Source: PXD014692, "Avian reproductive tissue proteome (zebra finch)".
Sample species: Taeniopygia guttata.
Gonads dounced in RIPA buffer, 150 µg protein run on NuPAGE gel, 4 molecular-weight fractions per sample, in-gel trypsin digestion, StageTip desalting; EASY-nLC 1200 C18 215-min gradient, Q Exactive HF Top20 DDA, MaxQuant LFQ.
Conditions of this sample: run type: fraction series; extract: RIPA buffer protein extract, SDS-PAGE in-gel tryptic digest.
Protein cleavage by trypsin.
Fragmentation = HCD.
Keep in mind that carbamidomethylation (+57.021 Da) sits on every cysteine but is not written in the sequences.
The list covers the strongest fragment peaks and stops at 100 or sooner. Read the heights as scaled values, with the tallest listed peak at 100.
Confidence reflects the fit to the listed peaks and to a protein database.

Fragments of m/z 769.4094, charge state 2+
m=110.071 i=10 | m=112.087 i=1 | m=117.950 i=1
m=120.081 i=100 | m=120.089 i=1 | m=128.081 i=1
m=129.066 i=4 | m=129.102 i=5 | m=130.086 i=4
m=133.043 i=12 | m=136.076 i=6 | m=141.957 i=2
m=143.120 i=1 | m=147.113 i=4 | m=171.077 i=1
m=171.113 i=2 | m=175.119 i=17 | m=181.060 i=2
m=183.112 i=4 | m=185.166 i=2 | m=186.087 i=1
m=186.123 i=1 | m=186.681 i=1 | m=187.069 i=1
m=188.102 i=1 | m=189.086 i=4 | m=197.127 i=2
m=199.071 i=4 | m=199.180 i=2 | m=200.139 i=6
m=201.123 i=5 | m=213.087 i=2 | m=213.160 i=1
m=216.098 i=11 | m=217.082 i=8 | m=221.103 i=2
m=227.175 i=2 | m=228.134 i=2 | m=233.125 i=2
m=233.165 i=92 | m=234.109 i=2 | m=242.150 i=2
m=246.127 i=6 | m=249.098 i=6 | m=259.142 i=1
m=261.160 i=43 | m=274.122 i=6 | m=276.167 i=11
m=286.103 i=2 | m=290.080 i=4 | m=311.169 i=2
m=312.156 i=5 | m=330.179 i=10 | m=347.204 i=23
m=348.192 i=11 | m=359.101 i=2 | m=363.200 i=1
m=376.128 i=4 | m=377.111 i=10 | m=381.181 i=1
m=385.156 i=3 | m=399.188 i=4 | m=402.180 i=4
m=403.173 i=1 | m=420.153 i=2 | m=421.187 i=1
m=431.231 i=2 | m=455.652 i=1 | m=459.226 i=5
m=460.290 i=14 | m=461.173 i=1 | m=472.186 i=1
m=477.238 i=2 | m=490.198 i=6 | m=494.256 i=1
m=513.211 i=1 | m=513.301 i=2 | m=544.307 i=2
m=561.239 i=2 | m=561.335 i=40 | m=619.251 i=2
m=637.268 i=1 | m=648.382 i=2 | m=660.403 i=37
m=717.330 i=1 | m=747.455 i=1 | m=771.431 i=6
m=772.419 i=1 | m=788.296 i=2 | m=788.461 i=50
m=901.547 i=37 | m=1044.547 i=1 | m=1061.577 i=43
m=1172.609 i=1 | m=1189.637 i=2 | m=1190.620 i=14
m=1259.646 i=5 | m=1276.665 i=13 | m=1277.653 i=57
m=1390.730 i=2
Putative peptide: FLSQ(deam)CLQVTLATR (secure)
PTMs: deamidation on Q4
Elemental formula: C67H112N18O21S
Calculated monoisotopic mass: 1536.7970 Da
Precursor error: +4.7 ppm
Backbone bonds with an ion: 12 of 12
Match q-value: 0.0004
Source protein: Hemoglobin alpha, subunit D (HBAD, B5FXM1)
Location: 100-112
Observed mass: 1536.804 Da
Fragment matches: y1 at 175.119 | y2 at 276.167 | y3 at 347.204 | y4 at 460.290 | y5 at 561.335 | y6 at 660.403 | y7 at 788.461 | y8 at 901.547 | y9 at 1061.577 | y10 at 1190.620 | y11 at 1277.653 | y12 at 1390.730 | b2 at 261.160 | b3 at 348.192 | b4 at 477.238 | b5 at 637.268 | y2-NH3 at 259.142 | y5-NH3 at 544.307 | y7-NH3 at 771.431 | y9-NH3 at 1044.547 | y10-H2O at 1172.609 | y11-H2O at 1259.646 | b3-H2O at 330.179 | b4-H2O at 459.226 | b5-H2O at 619.251 | a2 at 233.165 | LS-H2O internal at 183.112 | SQ(deam)-CO internal at 189.086 | SQ(deam)-H2O internal at 199.071 | QV-CO internal at 200.139 | LS internal at 201.123 | SQ(deam) internal at 217.082 | QV internal at 228.134 | LQ internal at 242.150 | CL-CO internal at 246.127 | CL internal at 274.122 | Q(deam)C internal at 290.080 | SQ(deam)C-H2O internal at 359.101 | SQ(deam)C internal at 377.111 | CLQ internal at 402.180 | LSQ(deam)C internal at 490.198 | immonium R-NH3 at 112.087 | immonium F at 120.081 | immonium C(cam) at 133.043